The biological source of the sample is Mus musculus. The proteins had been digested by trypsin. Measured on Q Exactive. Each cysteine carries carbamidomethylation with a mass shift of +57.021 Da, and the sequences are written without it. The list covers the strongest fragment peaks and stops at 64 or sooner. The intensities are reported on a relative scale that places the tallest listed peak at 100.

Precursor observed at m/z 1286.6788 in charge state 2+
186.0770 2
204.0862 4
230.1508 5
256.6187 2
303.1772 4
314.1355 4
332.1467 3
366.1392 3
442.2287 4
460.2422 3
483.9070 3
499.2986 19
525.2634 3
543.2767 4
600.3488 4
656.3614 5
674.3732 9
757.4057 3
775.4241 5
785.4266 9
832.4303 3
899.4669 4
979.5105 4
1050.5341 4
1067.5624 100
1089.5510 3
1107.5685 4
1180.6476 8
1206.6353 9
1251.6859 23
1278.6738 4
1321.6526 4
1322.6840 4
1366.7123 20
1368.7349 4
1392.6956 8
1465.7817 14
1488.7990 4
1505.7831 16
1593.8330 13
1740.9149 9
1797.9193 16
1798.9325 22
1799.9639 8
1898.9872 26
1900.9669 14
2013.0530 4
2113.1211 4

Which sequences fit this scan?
{"TKTETITGFQVDAIPANGQTPVQR": "99%"}

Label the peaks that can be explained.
[(1067.56, "y10"), (1898.99, "y18"), (1251.69, "y12"), (1798.93, "y17 13C"), (1366.71, "y13"), (499.30, "y4"), (1505.78, "b14"), (1797.92, "y17"), (1465.78, "y14"), (1593.83, "y15"), (1740.91, "y16"), (674.37, "b6"), (1206.64, "b11"), (785.43, "y7"), (1392.70, "b13"), (1180.65, "y11"), (656.36, "b6-H2O"), (230.15, "b2"), (775.42, "b7"), (303.18, "y2"), (1050.53, "y10-NH3"), (1107.57, "b10"), (314.14, "int TET-H2O"), (543.28, "b5-H2O"), (442.23, "b4-H2O"), (2113.12, "y20"), (600.35, "y5"), (979.51, "b9"), (1321.65, "b12"), (899.47, "y8"), (1089.55, "b10-H2O"), (460.24, "b4"), (332.15, "int TET"), (757.41, "b7-H2O"), (832.43, "b8")]